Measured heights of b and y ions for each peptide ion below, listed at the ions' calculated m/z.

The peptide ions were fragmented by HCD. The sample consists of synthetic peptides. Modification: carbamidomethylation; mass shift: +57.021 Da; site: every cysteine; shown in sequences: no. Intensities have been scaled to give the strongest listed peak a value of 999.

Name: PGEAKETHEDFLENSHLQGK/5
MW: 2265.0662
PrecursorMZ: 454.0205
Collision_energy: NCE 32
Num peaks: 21
147.113 713 y1
155.081 640 b2
204.134 541 y2
284.124 443 b3
291.672 122 y5^2+
332.193 238 y3
335.188 119 y6^2+
355.161 192 b4
365.496 451 b10^3+
392.209 142 y7^2+
425.706 282 b8^2+
445.277 393 y4
490.228 171 b9^2+
513.272 250 y9^2+
547.741 999 b10^2+
582.336 186 y5
621.275 798 b11^2+
669.368 218 y6
677.817 196 b12^2+
783.411 236 y7
912.453 128 y8

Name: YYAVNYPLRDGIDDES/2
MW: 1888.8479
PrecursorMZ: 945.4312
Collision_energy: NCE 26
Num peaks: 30
235.092 34 y2
327.134 659 b2
350.119 19 y3
398.171 855 b3
465.146 41 y4
497.239 104 b4
611.282 112 b5
656.820 17 b11^2+
750.279 19 y7
770.875 14 b13^2+
774.346 145 b6
782.368 13 y14^2+
828.389 29 b14^2+
871.398 14 b7
892.910 18 b15^2+
906.380 118 y8
984.483 17 b8
1019.464 40 y9
1116.517 999 y10
1140.584 62 b9
1255.611 52 b10
1279.580 329 y11
1312.632 30 b11
1393.623 536 y12
1425.716 89 b12
1492.691 208 y13
1540.743 27 b13
1563.729 219 y14
1655.770 27 b14
1726.792 15 y15

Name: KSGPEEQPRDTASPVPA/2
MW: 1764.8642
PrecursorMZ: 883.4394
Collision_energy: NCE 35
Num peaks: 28
187.108 999 y2
216.134 28 b2
273.156 13 b3
286.176 6 y3
370.208 2 b4
383.229 9 y4
470.261 5 y5
499.251 11 b5
505.257 3 b9^2+
562.770 14 b10^2+
613.294 12 b11^2+
628.294 32 b6
642.346 1 y7
648.813 21 b12^2+
692.329 98 b13^2+
740.855 98 b14^2+
747.365 2 y14^2+
756.352 25 b7
757.373 4 y8
790.389 119 b15^2+
838.916 6 b16^2+
853.405 8 b8
913.474 2 y9
1009.506 4 b9
1010.527 31 y10
1124.533 11 b10
1138.585 8 y11
1225.581 2 b11

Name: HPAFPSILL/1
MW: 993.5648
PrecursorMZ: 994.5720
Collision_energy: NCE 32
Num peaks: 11
235.119 999 b2
245.186 40 y2
306.156 251 b3
453.224 726 b4
542.355 635 y5
637.309 45 b6
689.423 401 y6
750.393 167 b7
760.460 41 y7
857.513 304 y8
863.477 227 b8

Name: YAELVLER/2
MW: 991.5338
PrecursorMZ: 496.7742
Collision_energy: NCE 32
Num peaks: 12
175.119 203 y1
235.108 592 b2
258.661 18 y4^2+
304.162 109 y2
364.150 276 b3
417.246 379 y3
477.234 45 b4
516.314 543 y4
576.303 7 b5
629.398 536 y5
758.441 999 y6
829.478 526 y7

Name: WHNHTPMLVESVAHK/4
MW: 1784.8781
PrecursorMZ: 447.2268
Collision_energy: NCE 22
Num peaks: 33
147.113 96 y1
178.108 15 y3^2+
227.642 58 y4^2+
271.158 242 y5^2+
284.172 88 y2
288.127 73 b4^2+
324.146 131 b2
335.680 80 y6^2+
338.651 594 b5^2+
355.209 469 y3
370.871 248 y10^3+
385.214 23 y7^2+
404.553 126 y11^3+
441.756 59 y8^2+
452.698 261 b7^2+
454.277 202 y4
488.254 111 y13^3+
509.240 924 b8^2+
533.940 233 y14^3+
541.309 716 y5
547.265 30 b14^3+
555.802 999 y10^2+
558.774 526 b9^2+
575.247 109 b4
606.326 98 y11^2+
623.295 337 b10^2+
666.811 126 b11^2+
670.352 435 y6
676.295 104 b5
769.420 101 y7
882.504 72 y8
904.388 25 b7
1017.472 24 b8

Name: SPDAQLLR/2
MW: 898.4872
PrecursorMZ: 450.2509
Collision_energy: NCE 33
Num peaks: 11
175.119 419 y1
185.092 373 b2
288.203 166 y2
300.119 252 b3
371.156 67 b4
401.287 228 y3
406.735 999 y7^2+
529.346 276 y4
600.383 541 y5
715.410 968 y6
812.462 64 y7

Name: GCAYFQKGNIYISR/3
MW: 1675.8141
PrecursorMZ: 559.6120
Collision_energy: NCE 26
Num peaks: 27
175.119 19 y1
218.059 301 b2
262.151 58 y2
269.653 20 y4^2+
289.096 194 b3
326.195 12 y5^2+
375.235 119 y3
452.160 21 b4
475.775 89 y8^2+
513.727 15 b9^2+
538.298 280 y4
539.804 86 y9^2+
570.269 17 b10^2+
599.228 13 b5
613.338 419 y10^2+
651.382 65 y5
694.870 596 y11^2+
727.287 6 b6
730.388 999 y12^2+
765.425 38 y6
822.447 206 y7
912.403 12 b8
950.542 113 y8
1026.446 52 b9
1078.600 29 y9
1139.530 15 b10
1225.669 5 y10

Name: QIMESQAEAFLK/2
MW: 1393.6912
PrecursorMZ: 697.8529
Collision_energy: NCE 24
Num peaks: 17
147.113 134 y1
242.150 359 b2
260.197 122 y2
373.190 91 b3
407.265 115 y3
478.302 168 y4
502.233 65 b4
511.761 50 y9^2+
577.282 207 y10^2+
607.345 136 y5
633.824 39 y11^2+
678.382 297 y6
806.441 201 y7
893.473 764 y8
1022.515 477 y9
1153.556 999 y10
1266.640 46 y11